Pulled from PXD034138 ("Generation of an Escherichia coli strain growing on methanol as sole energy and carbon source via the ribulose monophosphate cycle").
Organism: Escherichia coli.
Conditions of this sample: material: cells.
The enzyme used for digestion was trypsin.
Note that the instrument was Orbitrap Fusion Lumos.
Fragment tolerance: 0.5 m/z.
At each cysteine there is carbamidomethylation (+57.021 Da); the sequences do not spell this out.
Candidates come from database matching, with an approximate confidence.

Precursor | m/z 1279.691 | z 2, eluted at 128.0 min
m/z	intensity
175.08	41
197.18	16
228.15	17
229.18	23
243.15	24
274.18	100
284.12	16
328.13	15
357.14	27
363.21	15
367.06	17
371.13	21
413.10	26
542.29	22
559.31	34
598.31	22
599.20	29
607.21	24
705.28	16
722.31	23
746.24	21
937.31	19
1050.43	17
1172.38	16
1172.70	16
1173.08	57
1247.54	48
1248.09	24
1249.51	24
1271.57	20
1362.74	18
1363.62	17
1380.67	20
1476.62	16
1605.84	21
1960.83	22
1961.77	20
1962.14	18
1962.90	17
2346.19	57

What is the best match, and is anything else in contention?
1. VDLNRPMKEILAQLSQYPVSTR, probability 0.99

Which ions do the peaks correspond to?
175.08 -> y1; 197.18 -> b2-H2O; 328.13 -> b3; 363.21 -> y3; 542.29 -> y5-NH3; 559.31 -> y5; 598.31 -> b5; 705.28 -> y6-NH3; 722.31 -> y6; 937.31 -> y8; 1050.43 -> y9; 1173.08 -> y20++; 1249.51 -> y11; 1271.57 -> p-NH3++; 1362.74 -> y12; 1380.67 -> b12; 1960.83 -> y17; 1961.77 -> y17 iso1

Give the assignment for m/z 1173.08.
Ion y20++ is the peak at m/z 1173.08: the last 20 residues (LNRPMKEILAQLSQYPVSTR), charge 2+.

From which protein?
Fumarate hydratase class I, aerobic (fumA, Q8X4P8), residues 361 to 382; number of other genes with the same peptide: 2.